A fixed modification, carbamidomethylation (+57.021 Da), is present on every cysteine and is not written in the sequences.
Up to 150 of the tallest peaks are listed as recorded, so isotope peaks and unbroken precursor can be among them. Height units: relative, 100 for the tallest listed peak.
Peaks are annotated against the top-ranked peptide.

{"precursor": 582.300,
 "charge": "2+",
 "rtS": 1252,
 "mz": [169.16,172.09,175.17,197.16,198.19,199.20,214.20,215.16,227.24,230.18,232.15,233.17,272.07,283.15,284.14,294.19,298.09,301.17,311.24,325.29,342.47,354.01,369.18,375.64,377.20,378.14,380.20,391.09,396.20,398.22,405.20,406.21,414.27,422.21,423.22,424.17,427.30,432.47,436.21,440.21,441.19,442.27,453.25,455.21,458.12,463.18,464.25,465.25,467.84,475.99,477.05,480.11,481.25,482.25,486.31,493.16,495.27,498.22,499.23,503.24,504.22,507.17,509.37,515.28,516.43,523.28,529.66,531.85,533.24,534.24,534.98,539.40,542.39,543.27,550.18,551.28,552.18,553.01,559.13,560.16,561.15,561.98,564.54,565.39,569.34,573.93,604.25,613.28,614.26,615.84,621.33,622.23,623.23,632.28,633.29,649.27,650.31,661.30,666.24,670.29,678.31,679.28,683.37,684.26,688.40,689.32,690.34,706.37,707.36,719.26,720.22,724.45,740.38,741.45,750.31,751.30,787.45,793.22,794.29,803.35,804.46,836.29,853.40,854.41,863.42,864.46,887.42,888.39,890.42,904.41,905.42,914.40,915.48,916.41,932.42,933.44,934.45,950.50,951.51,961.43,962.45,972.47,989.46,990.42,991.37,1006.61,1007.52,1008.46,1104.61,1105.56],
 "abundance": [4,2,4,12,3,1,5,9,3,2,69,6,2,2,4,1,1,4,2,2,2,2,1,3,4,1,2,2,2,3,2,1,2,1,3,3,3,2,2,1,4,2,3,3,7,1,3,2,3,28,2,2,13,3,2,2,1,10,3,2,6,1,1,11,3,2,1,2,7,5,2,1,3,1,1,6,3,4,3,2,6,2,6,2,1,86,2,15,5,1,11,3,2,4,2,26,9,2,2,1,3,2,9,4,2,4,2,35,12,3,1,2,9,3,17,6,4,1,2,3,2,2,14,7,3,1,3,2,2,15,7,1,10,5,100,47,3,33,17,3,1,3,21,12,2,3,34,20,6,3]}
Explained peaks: 175.17 y1 +R, 377.20 y3 +SD, 475.99 y4 +V, 613.28 y5 +H, 750.31 y6 +H, 863.42 y7 +L, 230.18 b3 +TGA, 301.17 b4 +A, 414.27 b5 +L, 551.28 b6 +H, 688.40 b7 +H, 787.45 b8 +V, 989.46 b10 +SD, 533.24 b6-18, 378.14 y3 isotope, 477.05 y4 isotope, 552.18 b6 isotope, 614.26 y5 isotope, 751.30 y6 isotope, 864.46 y7 isotope, 990.42 b10 isotope
Suggested sequence: TGAALHHVSDR
Estimated probability: 0.99
Other contenders: none
Modified residues: none | Theoretical neutral mass: 1162.5843 Da | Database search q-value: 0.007 | Source protein: Collagen alpha-1(VII) chain (Col7a1, Q63870) | Location: 120-130 | Organism: Mus musculus | Neutral mass: 1162.585 Da

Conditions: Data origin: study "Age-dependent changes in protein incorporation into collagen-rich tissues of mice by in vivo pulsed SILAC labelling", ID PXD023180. The sample is from Mus musculus. Recorded for this sample: treatment: pulsed SILAC heavy lysine diet. Digestion: trypsin. Fragmented by CID. The fragment scans are low resolution (about ±0.5 m/z).